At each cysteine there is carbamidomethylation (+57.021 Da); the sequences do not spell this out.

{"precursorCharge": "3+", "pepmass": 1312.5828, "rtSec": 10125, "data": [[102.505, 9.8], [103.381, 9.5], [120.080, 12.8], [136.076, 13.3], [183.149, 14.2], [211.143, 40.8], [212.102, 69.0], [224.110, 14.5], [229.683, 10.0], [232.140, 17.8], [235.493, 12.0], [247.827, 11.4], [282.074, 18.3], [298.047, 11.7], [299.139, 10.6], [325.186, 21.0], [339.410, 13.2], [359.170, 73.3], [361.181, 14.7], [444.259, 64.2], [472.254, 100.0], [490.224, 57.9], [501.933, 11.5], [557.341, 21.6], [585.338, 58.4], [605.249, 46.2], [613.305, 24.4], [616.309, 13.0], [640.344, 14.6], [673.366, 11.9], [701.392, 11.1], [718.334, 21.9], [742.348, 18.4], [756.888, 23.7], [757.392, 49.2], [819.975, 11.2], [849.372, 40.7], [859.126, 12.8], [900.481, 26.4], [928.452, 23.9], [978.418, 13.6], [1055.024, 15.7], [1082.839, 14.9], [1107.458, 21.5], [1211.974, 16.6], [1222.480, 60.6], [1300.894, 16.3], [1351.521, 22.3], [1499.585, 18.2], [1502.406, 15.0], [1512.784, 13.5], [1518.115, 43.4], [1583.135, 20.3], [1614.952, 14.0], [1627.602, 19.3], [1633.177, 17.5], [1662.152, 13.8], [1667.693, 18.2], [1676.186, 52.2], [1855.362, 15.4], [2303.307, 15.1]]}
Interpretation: LPNFLSVEPRPFDPQYYEDEFEDEEMLDEEGR as its M+1 isotope (probable, 90%)
Modified residues: none | Formula: C175H248N40O62S | Theoretical neutral mass: 3933.7203 Da | Bonds covered: 16 of 31 | Protein's organism: Homo sapiens | Order not shown by the fragments: L1-P2, S6-E8, P9-D13, P14-F21, G31-R32
Ion assignments:
m/z 120.080: imm. F
m/z 136.076: imm. Y
m/z 183.149: a2+
m/z 211.143: b2+
m/z 212.102: int(PN)
m/z 232.140: y2+
m/z 325.186: b3+
m/z 359.170: int(PNF)
m/z 361.181: y3+
m/z 444.259: a4+
m/z 472.254: b4+
m/z 490.224: y4+
m/z 557.341: a5+
m/z 585.338: b5+
m/z 605.249: y5+
m/z 613.305: int(PRPFD)
m/z 718.334: y6+
m/z 756.888: b13++
m/z 757.392: b13++ 13C
m/z 849.372: y7+
m/z 900.481: b8+
m/z 978.418: y8+
m/z 1107.458: y9+
m/z 1211.974: y19++
m/z 1222.480: y10+
m/z 1351.521: y11+
m/z 1512.784: b13+
m/z 1518.115: y24++

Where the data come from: Sample organism: Homo sapiens. Sample details: method: strong cation exchange fractionation; extract: strong cation exchange peptide fraction; fraction: SCX fraction 5. Protein cleavage by trypsin. Fragmentation method: HCD.